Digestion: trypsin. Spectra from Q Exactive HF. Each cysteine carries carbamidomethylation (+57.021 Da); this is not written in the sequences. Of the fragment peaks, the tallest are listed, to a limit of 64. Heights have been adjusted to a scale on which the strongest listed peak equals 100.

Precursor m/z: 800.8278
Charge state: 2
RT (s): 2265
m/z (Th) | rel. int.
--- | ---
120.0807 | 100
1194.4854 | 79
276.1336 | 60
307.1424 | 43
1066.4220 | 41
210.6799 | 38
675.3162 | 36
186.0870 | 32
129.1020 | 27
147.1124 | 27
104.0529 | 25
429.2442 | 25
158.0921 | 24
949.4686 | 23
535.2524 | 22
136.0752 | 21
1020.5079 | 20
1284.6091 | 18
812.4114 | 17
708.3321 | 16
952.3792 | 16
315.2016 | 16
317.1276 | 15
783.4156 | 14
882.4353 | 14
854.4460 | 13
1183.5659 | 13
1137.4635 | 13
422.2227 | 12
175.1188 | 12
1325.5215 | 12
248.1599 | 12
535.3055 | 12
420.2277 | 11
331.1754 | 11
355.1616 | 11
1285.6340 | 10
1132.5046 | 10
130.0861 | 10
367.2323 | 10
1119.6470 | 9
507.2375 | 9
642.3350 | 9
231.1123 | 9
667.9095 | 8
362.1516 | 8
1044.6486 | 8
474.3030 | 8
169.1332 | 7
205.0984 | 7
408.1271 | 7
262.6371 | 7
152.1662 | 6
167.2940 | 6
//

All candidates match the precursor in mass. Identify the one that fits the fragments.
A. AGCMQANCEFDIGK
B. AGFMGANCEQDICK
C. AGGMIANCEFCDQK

AGFMGANCEQDICK, option B.

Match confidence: 0.99
What each peak is: 147.11 [y1], 307.14 [y2], 420.23 [y3], 535.25 [y4], 952.38 [y7], 1137.46 [y9], 1194.49 [y10], 1325.52 [y11], 276.13 [b3], 129.10 [y1-H2O], 130.09 [y1-NH3], 158.09 [int. AN-CO], 186.09 [int. AN], 205.10 [int. GF], 104.05 [M immonium], 120.08 [F immonium]